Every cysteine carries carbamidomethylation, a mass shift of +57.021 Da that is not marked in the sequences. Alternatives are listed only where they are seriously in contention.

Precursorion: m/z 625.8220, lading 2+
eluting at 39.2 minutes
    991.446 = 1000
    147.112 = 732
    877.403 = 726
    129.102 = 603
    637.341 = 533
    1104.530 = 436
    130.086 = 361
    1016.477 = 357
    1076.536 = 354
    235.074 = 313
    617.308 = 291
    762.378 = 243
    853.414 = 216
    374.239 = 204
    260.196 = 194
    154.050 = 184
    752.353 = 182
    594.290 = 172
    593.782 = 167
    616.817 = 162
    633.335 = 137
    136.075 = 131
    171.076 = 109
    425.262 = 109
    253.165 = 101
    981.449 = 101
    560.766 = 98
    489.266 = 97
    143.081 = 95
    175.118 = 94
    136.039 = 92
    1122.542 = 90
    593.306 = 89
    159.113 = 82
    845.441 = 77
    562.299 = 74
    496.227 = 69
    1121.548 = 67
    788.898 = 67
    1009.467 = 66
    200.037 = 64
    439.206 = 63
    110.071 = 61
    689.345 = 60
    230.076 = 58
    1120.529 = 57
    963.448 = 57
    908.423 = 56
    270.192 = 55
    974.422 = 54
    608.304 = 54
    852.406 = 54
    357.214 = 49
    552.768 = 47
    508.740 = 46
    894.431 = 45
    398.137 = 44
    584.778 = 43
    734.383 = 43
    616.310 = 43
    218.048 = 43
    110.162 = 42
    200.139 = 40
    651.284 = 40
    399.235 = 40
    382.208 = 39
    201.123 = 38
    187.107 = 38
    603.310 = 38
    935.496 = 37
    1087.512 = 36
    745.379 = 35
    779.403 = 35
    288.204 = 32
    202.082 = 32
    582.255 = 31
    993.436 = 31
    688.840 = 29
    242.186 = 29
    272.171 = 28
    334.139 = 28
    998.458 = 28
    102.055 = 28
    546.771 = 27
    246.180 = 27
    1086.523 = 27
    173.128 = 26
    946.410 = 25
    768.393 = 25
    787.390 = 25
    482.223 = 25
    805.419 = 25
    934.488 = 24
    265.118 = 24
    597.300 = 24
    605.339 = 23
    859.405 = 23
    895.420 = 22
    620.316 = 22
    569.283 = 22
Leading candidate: LREYAEDNLK (prob. 99%)
Formula: C54H87N15O19; Calculated mass: 1249.6303 Da; Precursor error: -0.7 ppm; Share of listed intensity explained: 61%; Cleavages seen: 9 of 9; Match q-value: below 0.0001; Observed mass: 1249.629 Da; Order taken from the database: none
Identified fragments: y1 at 147.112, y2 at 260.196, y3 at 374.239, y4 at 489.266, y6 at 689.345, y7 at 852.406, y8 at 981.449, y9(2+) at 569.283, b2 at 270.192, b3 at 399.235, b4 at 562.299, b5 at 633.335, b6 at 762.378, b7 at 877.403, b7(2+) at 439.206, b8 at 991.446, b8(2+) at 496.227, b9 at 1104.530, b9(2+) at 552.768, y1-H2O at 129.102, y1-NH3 at 130.086, y2-H2O at 242.186, y3-NH3 at 357.214, y8-H2O at 963.448, y8-H2O(2+) at 482.223, y9-NH3 at 1120.529, y9-NH3(2+) at 560.766, b2-NH3 at 253.165, b3-NH3 at 382.208, b5-NH3 at 616.310, b8-NH3 at 974.422, b9-H2O at 1086.523, b9-NH3 at 1087.512, a5 at 605.339, a6 at 734.383, a9 at 1076.536, prec-H2O(2+) at 616.817, prec-NH3(2+) at 617.308, internal-DN-CO at 202.082, internal-DN at 230.076, E immonium at 102.055, Y immonium at 136.075
Probable second peptide in the scan: SM(+15.99)YTDPDHLR (2+, m/z 625.78): y1 at 175.118, b2 at 235.074, y2 at 288.204, b3 at 398.137, y3 at 425.262, y5 at 637.341, y7 at 853.414, y8 at 1016.477

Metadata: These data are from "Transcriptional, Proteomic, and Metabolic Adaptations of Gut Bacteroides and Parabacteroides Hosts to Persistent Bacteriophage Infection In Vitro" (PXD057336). The sample was digested using trypsin. MS2 spectra: HCD, acquired on Orbitrap Exploris 480.